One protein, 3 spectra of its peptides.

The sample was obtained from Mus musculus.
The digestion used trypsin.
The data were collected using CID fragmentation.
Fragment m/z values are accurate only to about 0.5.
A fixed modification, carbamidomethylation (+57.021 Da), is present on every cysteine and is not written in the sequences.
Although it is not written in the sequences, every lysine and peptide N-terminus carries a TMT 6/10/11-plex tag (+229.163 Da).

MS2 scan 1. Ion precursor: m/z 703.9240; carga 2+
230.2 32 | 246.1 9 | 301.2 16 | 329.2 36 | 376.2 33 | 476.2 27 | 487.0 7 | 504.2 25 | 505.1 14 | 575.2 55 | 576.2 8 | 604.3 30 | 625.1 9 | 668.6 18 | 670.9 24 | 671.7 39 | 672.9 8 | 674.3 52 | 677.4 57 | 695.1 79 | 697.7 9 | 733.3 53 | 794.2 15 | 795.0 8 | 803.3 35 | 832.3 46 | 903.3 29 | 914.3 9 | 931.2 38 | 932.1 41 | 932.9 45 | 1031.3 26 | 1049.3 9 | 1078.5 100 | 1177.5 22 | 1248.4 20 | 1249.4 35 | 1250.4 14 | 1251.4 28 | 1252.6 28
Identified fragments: a1 (301.2), b1 (329.2), y1 (376.2), b2 (476.2), y2-NH3 (487.0), y2 (504.2), y3 (575.2), b3 (604.3), y4 (674.3), parent-H2O 2+ (695.1), b4 (733.3), y5 (803.3), b5 (832.3), b6 (903.3), y6-NH3 (914.3), y6 (931.2), b7 (1031.3), y7 (1078.5)
Peptide: VFQEVAQK
Estimated probability: 0.99

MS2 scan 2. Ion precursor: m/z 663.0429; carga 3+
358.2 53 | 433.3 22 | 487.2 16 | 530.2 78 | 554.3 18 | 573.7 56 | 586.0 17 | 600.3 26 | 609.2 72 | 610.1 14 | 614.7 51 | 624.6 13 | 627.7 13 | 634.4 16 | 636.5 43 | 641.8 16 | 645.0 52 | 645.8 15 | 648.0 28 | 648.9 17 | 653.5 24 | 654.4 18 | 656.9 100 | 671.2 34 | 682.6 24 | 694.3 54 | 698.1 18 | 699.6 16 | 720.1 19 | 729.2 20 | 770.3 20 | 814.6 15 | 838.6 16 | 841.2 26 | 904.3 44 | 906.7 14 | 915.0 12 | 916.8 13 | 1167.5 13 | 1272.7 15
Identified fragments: b4 2+ (358.2), y4 (487.2), b8 2+ (573.7), y5 or b3 (600.3), b9 2+ (609.2), y12-H2O 2+ (627.7), y12 2+ (636.5), parent-H2O 3+ (656.9), y6 (671.2), y13 2+ or b11 2+ (694.3), y7 (770.3), y8 or b14-H2O 2+ (841.2), b15 2+ (906.7), y11-H2O (1167.5)
Peptide: LRTDSQSEAVAIQAIR
Estimated probability: 0.99

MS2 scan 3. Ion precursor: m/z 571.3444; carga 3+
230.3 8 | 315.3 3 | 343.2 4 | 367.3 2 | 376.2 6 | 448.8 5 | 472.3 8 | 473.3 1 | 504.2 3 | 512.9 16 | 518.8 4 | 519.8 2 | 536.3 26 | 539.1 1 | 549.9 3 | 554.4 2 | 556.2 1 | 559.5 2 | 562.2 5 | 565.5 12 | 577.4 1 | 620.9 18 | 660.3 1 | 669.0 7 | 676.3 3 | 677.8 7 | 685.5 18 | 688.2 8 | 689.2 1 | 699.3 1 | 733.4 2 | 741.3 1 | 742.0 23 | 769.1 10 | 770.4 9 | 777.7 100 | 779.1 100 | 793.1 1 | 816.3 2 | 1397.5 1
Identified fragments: a1 (315.3), b1 (343.2), y2 2+ (367.3), y1 (376.2), y3 2+ (448.8), b2 (472.3), b2 isotope (473.3), y4 2+ (512.9), b3 (559.5), parent-H2O 3+ (565.5), y6 2+ (620.9), b7 2+ (669.0), y7-H2O 2+ (676.3), y7 2+ (685.5), b4 (688.2), b4 isotope (689.2), b5 (816.3)
Peptide: IESEQYKK
Estimated probability: 0.99

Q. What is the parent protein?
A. Arf-GAP with GTPase, ANK repeat and PH domain-containing protein 2 (Agap2, Q3UHD9).

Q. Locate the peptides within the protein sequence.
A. IESEQYKK (431-438), VFQEVAQK (552-559), LRTDSQSEAVAIQAIR (917-932).

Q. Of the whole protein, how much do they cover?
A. 32 of 1186 amino acid residues (3%).